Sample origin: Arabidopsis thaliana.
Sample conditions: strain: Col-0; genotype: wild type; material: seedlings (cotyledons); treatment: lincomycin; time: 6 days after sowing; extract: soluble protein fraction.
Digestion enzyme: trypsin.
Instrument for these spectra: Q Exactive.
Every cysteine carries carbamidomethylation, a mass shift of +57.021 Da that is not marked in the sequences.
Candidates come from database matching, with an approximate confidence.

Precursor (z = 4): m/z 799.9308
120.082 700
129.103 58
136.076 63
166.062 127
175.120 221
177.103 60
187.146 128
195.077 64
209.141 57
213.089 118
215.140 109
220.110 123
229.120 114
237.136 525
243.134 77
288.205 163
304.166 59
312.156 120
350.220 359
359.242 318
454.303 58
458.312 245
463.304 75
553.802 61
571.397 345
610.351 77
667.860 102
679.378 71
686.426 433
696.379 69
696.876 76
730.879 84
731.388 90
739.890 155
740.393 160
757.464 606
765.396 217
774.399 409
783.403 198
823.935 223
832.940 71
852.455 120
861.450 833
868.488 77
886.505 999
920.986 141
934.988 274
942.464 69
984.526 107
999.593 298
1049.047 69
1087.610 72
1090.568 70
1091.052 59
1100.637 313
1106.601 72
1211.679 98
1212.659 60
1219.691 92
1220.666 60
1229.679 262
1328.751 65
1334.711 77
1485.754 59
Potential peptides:
1) VHILTDGRDVLDGSSVGFVETLEADLVALR 99%
Chemical formula: C140H230N38O47
Precursor error: +5.2 ppm
Bond coverage: 24 of 29
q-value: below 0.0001
Protein's organism: Arabidopsis thaliana
Observed mass: 3195.694 Da
Residues whose order the peaks leave open: V1-H2, T5-D6, G7-V10
Peak identities: 120.08 -> imm. F, 175.12 -> y1+, 187.15 -> int(LT-CO), 209.14 -> a2+, 215.14 -> int(LT), 229.12 -> int(LD), 237.14 -> b2+, 243.13 -> int(LE), 288.21 -> y2+, 304.17 -> int(VGF), 350.22 -> b3+, 359.24 -> y3+, 458.31 -> y4+, 463.30 -> b4+, 553.80 -> b10++, 571.40 -> y5+, 610.35 -> b11++, 667.86 -> b12++, 679.38 -> b6+, 686.43 -> y6+, 696.38 -> b13++, 696.88 -> b13++ isotope, 730.88 -> b14-H2O++, 739.89 -> b14++, 740.39 -> b14++ isotope, 757.46 -> y7+, 774.40 -> b15-H2O++, 783.40 -> b15++, 823.94 -> b16-H2O++, 832.94 -> b16++, 852.46 -> b17-H2O++, 861.45 -> b17++, 868.49 -> y8-H2O+, 886.51 -> y8+, 934.99 -> b18++, 984.53 -> b19++, 999.59 -> y9+, 1049.05 -> b20++, 1090.57 -> b21-H2O++, 1091.05 -> b21-NH3++, 1100.64 -> y10+, 1106.60 -> b10+, 1211.68 -> y11-H2O+, 1212.66 -> y11-NH3+, 1219.69 -> b11+, 1229.68 -> y11+, 1328.75 -> y12+, 1334.71 -> b12+